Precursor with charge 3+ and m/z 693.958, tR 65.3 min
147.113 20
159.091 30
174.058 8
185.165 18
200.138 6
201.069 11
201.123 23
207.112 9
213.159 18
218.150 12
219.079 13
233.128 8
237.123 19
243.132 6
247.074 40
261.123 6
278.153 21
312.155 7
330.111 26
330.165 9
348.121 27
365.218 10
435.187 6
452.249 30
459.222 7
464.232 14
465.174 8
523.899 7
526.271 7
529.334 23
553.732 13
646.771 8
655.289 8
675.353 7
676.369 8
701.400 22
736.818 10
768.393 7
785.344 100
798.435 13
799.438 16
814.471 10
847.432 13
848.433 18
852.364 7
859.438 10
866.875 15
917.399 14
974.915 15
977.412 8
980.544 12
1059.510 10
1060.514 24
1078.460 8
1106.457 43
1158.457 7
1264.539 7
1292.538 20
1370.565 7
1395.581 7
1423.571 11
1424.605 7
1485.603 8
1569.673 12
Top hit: MDTYPYADRDGMAEWMK - high
Modifications: none
Matched intensity: 42%
Protein match: Putative glycosyl hydrolase, family 13 (PBR_0338, D8DXY9)
Residues: 352-368
Protein's organism: Segatella baroniae
Observed mass: 2078.852 Da
Stretches of unproven order: A7-E14
Interpreted peaks: 785.344 y13++ | 247.074 b2 | 159.091 immonium W | 348.121 b3 | 330.111 b3-H2O | 278.153 y2 | 147.113 y1 | 1292.538 y11-NH3 | 974.915 y16++ | 866.875 y14++ | 464.232 y3 | 917.399 y15++ | 219.079 a2 | 1569.673 y13 | 736.818 y12++ | 646.771 y11-NH3++ | 655.289 y11++ | 261.123 y2-NH3

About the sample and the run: Sample source (organism): Segatella baroniae B14. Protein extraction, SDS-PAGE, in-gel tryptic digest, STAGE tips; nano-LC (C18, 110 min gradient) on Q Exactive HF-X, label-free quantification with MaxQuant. Sample conditions: strain: B14; material: cells; medium: M2-B. Digestion: trypsin. Peptides were fragmented with HCD.